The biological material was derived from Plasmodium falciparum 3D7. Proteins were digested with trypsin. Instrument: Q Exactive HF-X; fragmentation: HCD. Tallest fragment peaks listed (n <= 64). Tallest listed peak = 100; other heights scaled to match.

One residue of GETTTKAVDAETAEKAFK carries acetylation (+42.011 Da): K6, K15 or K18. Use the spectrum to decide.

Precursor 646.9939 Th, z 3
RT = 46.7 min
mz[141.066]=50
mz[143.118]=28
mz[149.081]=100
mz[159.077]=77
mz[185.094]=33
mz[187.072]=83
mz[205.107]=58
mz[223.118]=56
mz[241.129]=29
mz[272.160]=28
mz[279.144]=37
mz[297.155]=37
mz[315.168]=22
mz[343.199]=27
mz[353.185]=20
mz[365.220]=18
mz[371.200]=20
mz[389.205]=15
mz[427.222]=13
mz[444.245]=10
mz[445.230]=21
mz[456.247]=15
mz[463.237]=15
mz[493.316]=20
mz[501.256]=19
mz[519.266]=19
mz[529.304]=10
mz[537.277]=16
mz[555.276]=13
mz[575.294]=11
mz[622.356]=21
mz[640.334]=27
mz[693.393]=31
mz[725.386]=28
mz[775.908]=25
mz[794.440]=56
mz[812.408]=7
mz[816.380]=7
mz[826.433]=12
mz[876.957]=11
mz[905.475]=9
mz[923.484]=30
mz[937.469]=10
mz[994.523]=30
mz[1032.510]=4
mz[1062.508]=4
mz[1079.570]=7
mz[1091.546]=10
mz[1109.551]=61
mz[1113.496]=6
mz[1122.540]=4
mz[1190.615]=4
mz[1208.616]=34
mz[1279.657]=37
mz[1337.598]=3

y7+ at 794.440, y10+ at 1109.551 and y12+ at 1279.657 will fit K6 but will not fit K15. K6, not K18, is consistent with y7+ at 794.440, y10+ at 1109.551 and y12+ at 1279.657. The residue carrying it is K6: GETTTK(+42.01)AVDAETAEKAFK.

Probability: 0.90
Matched peaks:
  187.07 b2+
  159.08 a2+
  1109.55 y10+
  794.44 y7+
  1279.66 y12+
  1208.62 y11+
  693.39 y6+
  994.52 y9+
  923.48 y8+
  272.16 internal-TK(+42.01)
  143.12 imm K(ac)
  725.39 y13++
  640.33 y12++
  343.20 internal-TK(+42.01)A
  775.91 y14++
  622.36 y5+
  493.32 y4+
  365.22 y3+
  456.25 internal-K(+42.01)AVD
  389.21 y7-NH3++
  555.28 y10++
  826.43 y15++
  876.96 y16++
  1091.55 y10-H2O+
  444.25 internal-TTK(+42.01)A
  905.48 y8-H2O+
  812.41 b8-H2O+
  1190.62 y11-H2O+